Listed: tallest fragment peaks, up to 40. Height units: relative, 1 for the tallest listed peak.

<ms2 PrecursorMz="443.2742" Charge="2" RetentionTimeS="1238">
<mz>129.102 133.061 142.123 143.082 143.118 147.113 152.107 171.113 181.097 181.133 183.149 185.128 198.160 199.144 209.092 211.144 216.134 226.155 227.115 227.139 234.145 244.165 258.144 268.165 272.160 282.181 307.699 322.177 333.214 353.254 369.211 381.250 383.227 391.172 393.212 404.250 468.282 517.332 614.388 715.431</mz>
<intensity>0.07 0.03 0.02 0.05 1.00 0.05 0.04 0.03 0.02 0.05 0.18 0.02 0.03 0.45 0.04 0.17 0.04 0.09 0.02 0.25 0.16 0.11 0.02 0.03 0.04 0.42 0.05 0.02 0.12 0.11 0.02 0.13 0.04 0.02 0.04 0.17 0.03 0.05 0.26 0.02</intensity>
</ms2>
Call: [+57.0215]-LTPVLSAK (0.85) or something else (0.15)
Elemental formula: C40H72N10O12
Mass error: +0.8 ppm
Matched intensity: 38%
Order taken from the database: L5-A7
Fragment assignments: y1 147.113, y5 517.332, y6 614.388, y6(2+) 307.699, y7 715.431, b1 171.113, b2 272.160, b3 369.211, b4 468.282, y1-H2O 129.102, a1 143.118, a2 244.165

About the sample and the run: Proteolysis was carried out with trypsin. The peptide ions were fragmented by HCD; the mass spectrometer was Q Exactive HF.